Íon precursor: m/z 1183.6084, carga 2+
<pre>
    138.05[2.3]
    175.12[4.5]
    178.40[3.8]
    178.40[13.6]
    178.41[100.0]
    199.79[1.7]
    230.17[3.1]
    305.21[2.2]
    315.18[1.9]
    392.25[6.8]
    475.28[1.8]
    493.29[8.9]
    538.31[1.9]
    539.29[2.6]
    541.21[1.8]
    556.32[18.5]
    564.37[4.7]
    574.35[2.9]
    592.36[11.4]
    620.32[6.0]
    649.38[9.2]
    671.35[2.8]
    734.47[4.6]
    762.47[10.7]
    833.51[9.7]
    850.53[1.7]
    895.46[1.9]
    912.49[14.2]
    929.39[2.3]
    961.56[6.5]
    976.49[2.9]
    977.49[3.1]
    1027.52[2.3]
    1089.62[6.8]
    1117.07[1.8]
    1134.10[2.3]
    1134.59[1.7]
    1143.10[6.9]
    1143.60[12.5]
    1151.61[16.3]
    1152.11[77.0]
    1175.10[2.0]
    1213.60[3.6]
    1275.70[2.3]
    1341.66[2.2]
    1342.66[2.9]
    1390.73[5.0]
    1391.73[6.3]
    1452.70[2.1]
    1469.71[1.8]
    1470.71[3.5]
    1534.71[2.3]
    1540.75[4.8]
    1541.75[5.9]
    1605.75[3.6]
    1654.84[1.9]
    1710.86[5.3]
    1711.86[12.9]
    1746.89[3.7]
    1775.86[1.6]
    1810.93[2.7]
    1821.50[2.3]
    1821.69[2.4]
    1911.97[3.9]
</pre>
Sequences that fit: {"[+304.2071]-STVGLAQQWDQLDQLGM[+15.9949]R": "firm"}
Modified residues: a TMTpro tag on the N-terminus and oxidation on M17 | Calculated mass: 2365.2021 Da | Cleavages seen: 12 of 17 | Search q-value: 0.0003 | Source protein: Spectrin alpha chain, non-erythrocytic 1 (SPTAN1, Q13813) | Protein's organism: Homo sapiens | Termini: one end was not made by the enzyme | Stretches of unproven order: Q11-D13, Q14-M17
Matched peaks: 175.12 -> y1; 305.21 -> cleaved tag; 315.18 -> y3-CH4SO; 392.25 -> b1; 475.28 -> b2-H2O; 493.29 -> b2; 556.32 -> y5-CH4SO; 564.37 -> a3; 574.35 -> b3-H2O; 592.36 -> b3; 620.32 -> y5; 649.38 -> b4; 671.35 -> y6-CH4SO; 734.47 -> a5; 762.47 -> b5; 833.51 -> b6; 912.49 -> y8-CH4SO; 961.56 -> b7; 976.49 -> y8; 977.49 -> y8 isotope; 1027.52 -> y9-CH4SO; 1089.62 -> b8; 1151.61 -> p-CH4SO^2+; 1175.10 -> p-NH3^2+; 1213.60 -> y10-CH4SO; 1275.70 -> b9; 1341.66 -> y11-CH4SO; 1342.66 -> y11-CH4SO isotope; 1390.73 -> b10; 1391.73 -> b10 isotope; 1469.71 -> y12-CH4SO; 1540.75 -> y13-CH4SO; 1541.75 -> y13-CH4SO isotope; 1710.86 -> y15-CH4SO; 1746.89 -> b13

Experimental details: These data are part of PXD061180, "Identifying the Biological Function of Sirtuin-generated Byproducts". Sample origin: Homo sapiens. Sample conditions: strain: HCT116; material: cell lysate; extract: soluble fraction after 48-58 °C heat gradient; multiplexed treatments: water control, O-acetyl-ADP-ribose, ADP-ribose, nicotinamide, NAD, AMP (1 mM each). For digestion, trypsin was used. Which instrument and fragmentation? Orbitrap Fusion Lumos and HCD.